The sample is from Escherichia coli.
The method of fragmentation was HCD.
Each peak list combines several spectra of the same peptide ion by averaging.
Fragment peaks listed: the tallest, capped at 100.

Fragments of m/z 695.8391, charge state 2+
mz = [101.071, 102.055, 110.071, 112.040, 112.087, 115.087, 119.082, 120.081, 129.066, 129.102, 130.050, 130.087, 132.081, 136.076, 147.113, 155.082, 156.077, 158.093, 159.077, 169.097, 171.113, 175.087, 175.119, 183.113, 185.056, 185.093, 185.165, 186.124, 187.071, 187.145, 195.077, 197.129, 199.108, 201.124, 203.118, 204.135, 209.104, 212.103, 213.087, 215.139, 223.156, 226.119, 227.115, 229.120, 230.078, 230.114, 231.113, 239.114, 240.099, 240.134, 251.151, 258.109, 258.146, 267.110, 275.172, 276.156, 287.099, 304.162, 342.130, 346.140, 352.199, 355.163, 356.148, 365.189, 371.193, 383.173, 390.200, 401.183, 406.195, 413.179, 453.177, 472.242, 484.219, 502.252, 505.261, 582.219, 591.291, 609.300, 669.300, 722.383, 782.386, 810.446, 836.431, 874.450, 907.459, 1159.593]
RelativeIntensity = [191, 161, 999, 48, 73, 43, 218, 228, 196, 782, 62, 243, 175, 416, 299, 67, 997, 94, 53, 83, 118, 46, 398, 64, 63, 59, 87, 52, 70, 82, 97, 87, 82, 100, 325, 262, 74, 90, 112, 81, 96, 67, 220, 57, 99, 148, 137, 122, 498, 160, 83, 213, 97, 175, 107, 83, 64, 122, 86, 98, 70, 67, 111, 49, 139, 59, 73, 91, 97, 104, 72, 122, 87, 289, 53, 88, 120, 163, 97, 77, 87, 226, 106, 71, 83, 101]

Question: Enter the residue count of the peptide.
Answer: It contains 13 residues.

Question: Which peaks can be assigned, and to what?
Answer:
156.077 y1 +H
227.115 y2 +A
413.179 y4 +GE
484.219 y5 +A
669.300 y7 +NA
782.386 y8 +I
130.050 b1 +(ac)-S
258.109 b2 +Q
371.193 b3 +L
472.242 b4 +T
609.300 b5 +H
722.383 b6 +I
836.431 b7 +N
907.459 b8 +A
209.104 y2-H2O
240.099 b2-H2O
591.291 b5-H2O
102.055 a1
230.114 a2
352.199 int(LTH)
365.189 int(HIN)
101.071 imm(Q)
110.071 imm(H)

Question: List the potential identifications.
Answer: (ac)-SQLTHINAAGEAH - 99%

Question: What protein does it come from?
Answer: Cyclic pyranopterin monophosphate synthase (moaC, P0A738), residues 2 to 14.

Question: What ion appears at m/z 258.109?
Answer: The ion b2 accounts for m/z 258.109: the first 2 residues (SQ), charge 1+.

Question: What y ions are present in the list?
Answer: y1, y2, y4, y5, y7 and y8.

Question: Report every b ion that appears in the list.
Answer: b1, b2, b3, b4, b5, b6, b7 and b8.